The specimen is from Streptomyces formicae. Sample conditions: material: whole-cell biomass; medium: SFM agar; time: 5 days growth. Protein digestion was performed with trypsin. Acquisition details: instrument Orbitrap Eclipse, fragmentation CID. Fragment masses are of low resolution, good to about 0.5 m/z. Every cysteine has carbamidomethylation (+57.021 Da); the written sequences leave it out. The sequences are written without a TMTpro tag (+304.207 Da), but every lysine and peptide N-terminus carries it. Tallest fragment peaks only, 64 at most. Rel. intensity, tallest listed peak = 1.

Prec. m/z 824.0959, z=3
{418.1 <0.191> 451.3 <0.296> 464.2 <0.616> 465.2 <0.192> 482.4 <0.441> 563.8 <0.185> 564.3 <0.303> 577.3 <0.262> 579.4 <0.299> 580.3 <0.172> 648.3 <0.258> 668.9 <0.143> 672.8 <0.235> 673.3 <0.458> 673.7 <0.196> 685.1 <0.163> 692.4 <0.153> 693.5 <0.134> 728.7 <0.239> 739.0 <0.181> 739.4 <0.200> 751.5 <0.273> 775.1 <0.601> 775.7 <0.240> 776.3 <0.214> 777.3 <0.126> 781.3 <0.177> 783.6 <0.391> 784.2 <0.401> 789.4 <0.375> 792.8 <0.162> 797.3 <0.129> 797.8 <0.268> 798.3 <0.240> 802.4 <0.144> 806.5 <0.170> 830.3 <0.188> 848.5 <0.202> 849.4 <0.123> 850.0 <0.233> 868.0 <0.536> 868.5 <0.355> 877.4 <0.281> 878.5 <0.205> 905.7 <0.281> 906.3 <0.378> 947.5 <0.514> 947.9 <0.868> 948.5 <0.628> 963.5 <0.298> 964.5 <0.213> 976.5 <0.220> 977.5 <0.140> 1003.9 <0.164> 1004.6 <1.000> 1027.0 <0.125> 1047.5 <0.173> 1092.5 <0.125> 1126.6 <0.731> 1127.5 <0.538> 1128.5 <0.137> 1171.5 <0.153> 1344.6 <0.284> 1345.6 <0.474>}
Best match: TQMLGAGYPLSAVTQALCER (confident)
Modified residues: only the fixed ones
Mass error: -0.9 ppm
Share of listed intensity explained: 36%
Cleavages seen: 10 of 19
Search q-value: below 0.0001
Observed mass: 2469.266 Da
Annotation: 464.2 -> y3+, 465.2 -> y3+ isotope, 577.3 -> y4+, 648.3 -> y5+, 668.9 -> b10++, 673.3 -> y12++, 739.0 -> b12-H2O++, 776.3 -> y6+, 777.3 -> y6+ isotope, 797.8 -> b13++, 848.5 -> b14++, 877.4 -> y7+, 947.9 -> b16++, 963.5 -> b7+, 964.5 -> b7+ isotope, 976.5 -> y8+, 977.5 -> y8+ isotope, 1003.9 -> b17++, 1047.5 -> y9+, 1126.6 -> b8+, 1127.5 -> b8+ isotope, 1344.6 -> y12+